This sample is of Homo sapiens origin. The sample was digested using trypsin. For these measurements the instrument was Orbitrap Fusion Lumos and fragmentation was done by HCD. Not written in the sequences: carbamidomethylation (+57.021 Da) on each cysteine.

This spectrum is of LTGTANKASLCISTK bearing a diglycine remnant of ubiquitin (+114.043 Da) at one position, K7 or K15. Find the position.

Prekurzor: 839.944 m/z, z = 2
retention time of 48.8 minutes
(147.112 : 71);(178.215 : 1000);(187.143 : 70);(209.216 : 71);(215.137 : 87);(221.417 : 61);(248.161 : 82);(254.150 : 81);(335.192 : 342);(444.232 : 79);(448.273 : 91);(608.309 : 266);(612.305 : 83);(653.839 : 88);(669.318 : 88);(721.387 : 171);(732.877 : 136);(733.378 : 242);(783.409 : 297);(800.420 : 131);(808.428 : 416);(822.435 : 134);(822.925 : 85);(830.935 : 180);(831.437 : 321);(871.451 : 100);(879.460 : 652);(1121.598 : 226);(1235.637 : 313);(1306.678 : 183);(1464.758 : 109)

Checked against y3 at 335.192, y7 at 808.428 and y8 at 879.460: K7 fits, no fit for K15. LTGTANK(+114.04)ASLCISTK, modified at K7.

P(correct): 0.99
Identified fragments: 147.11 y1, 187.14 a2, 215.14 b2, 248.16 y2, 254.15 b3-18, 335.19 y3, 448.27 y4, 608.31 y5, 653.84 y11^2, 721.39 y6, 732.88 y13^2, 733.38 y13^2 M+1, 783.41 y14^2, 800.42 b7, 808.43 y7, 830.94 parent-18^2, 831.44 parent-17^2, 871.45 b8, 879.46 y8, 1121.60 y9, 1235.64 y10, 1306.68 y11, 1464.76 y13